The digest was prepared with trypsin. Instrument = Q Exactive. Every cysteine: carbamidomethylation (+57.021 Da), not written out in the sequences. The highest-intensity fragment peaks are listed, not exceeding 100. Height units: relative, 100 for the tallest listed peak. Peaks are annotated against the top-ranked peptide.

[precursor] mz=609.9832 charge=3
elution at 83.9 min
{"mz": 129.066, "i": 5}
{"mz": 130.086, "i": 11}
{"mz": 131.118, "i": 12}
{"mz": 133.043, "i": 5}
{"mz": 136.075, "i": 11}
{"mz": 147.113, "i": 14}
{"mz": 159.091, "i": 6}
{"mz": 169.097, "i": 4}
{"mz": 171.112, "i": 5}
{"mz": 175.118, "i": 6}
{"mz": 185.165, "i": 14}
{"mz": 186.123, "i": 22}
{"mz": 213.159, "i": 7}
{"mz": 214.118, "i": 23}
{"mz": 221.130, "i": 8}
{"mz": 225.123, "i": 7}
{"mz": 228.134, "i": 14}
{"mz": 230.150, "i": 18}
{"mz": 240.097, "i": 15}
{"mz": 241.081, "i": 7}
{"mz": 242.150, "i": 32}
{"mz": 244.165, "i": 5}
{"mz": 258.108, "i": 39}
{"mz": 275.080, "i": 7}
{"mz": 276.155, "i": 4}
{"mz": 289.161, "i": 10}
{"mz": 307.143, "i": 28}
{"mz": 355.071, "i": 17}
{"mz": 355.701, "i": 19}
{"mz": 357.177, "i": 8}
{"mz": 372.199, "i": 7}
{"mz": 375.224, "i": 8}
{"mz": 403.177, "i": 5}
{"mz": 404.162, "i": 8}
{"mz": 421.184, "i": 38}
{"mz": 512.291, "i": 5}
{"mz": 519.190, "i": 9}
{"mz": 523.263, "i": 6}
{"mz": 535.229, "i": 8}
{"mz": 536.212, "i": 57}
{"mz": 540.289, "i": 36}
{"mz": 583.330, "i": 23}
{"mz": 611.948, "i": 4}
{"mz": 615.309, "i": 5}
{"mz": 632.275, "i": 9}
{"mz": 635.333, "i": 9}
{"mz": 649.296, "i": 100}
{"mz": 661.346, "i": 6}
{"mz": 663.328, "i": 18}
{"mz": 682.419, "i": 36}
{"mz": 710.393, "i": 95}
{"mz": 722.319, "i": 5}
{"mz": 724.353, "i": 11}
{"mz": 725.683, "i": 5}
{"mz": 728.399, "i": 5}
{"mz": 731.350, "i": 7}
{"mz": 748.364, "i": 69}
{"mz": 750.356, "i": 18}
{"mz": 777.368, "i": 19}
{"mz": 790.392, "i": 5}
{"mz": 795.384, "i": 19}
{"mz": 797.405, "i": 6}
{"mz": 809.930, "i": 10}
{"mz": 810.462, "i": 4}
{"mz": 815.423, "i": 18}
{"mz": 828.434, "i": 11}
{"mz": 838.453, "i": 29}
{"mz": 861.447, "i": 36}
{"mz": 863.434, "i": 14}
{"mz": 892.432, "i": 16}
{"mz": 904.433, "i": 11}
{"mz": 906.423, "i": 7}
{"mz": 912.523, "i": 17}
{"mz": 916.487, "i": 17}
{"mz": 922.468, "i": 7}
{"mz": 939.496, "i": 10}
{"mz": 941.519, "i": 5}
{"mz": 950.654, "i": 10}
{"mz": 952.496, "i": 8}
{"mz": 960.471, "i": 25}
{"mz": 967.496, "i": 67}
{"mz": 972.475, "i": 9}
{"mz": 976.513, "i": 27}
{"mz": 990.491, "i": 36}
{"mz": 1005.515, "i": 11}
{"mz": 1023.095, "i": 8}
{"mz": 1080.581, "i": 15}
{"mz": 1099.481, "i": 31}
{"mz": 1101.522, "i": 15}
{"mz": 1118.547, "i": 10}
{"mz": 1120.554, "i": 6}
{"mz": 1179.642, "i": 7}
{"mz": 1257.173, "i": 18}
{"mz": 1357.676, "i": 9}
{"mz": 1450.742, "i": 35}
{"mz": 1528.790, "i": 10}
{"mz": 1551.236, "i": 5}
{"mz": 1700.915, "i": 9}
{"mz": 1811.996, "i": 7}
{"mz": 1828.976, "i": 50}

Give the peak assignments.
y_1 147.113; y_2 307.143; y_3 421.184; y_4 536.212; y_5 649.296; y_6 748.364; y_7 861.447; y_8 990.491; y_9 1118.547; b_3 372.199; b_5 540.289; b_7 710.393; b_7^2 355.701; b_8 838.453; b_9 967.496; b_10 1080.581; b_11 1179.642; y_1-NH3 130.086; y_3-H2O 403.177; y_3-NH3 404.162; y_4-NH3 519.190; y_5-NH3 632.275; y_8-H2O 972.475; y_9-NH3 1101.522; b_5-NH3 523.263; a_5 512.291; a_8 810.462; a_9 939.496; int PA 169.097; int AV 171.112; int LV-CO 185.165; int LV 213.159; int VQ 228.134; int QE-H2O 240.097; int AAV 242.150; int QE 258.108; int NC 275.080; int VQE 357.177; C(cam) immonium 133.043

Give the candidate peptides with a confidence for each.
NRTPAAVQELVLDNCK (0.99)